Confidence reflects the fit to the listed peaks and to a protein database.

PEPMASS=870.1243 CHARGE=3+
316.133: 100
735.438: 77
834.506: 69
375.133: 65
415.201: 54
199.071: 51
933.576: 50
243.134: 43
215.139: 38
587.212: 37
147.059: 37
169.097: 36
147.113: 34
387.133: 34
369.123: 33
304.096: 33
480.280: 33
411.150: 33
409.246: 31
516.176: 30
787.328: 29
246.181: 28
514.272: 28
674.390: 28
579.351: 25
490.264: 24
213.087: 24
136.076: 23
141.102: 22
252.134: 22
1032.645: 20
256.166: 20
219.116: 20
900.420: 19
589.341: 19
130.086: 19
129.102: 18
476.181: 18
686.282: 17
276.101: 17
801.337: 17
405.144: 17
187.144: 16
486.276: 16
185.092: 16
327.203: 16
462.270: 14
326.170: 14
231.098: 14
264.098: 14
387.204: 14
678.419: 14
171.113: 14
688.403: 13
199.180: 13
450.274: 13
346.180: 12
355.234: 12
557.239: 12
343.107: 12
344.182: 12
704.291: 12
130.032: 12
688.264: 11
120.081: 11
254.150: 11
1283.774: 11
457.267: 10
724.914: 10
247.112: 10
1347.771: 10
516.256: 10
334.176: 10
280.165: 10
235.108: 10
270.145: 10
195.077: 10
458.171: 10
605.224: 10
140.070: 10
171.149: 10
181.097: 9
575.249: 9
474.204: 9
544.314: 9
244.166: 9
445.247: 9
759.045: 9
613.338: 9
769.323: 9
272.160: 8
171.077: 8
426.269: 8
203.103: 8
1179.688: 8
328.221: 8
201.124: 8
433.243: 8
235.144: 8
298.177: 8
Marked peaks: 316.13 internal-PAM(ox), 735.44 y7, 834.51 y8, 375.13 internal-C(pam)EA, 415.20 internal-PAM(ox)V, 933.58 y9, 587.21 b5-H2O, 147.11 y1, 387.13 b3-H2O, 480.28 y4, 409.25 y3, 516.18 b4-H2O, 787.33 b7-H2O, 246.18 y2, 514.27 internal-PAM(ox)VV, 674.39 y13 2+, 579.35 y5, 213.09 b2-H2O, 136.08 immonium Y, 252.13 internal-TPA-H2O, 1032.65 y10, 256.17 internal-VVG, 900.42 b8-H2O, 130.09 y1-NH3, 129.10 y1-H2O, 476.18 internal-TC(pam)EA, 686.28 b6-H2O, 405.14 b3, 327.20 internal-GVVA, 462.27 y4-H2O, 326.17 internal-IET-H2O, 231.10 b2, 678.42 y6, 346.18 internal-M(ox)VV, 355.23 internal-VVVG, 344.18 internal-IET, 704.29 b6, 254.15 internal-AVT-H2O, 1283.77 y13-CH4SO, 457.27 internal-TIIE, 724.91 y14 2+, 1347.77 y13, 334.18 internal-VAY, 270.15 internal-TPA, 605.22 b5, 474.20 internal-C(pam)EAV, 445.25 internal-M(ox)VVV, 613.34 internal-PAM(ox)VVV, 272.16 internal-AVT, 203.10 a2, 1179.69 y11, 328.22 internal-TII, 433.24 internal-VVAY
Matches:
* ETC(pam)EAVTIIETPAM(ox)VVVGVVAYVK (confidence 0.90)
Precursor error: -1.1 ppm | Share of listed intensity explained: 61% | Bonds covered: 17 of 23 | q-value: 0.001 | Precursor neutral mass: 2607.351 Da

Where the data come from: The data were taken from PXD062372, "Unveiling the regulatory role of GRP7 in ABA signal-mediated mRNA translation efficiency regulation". Source organism: Arabidopsis thaliana. Cleavage enzyme: trypsin. Note that fragmentation was by HCD.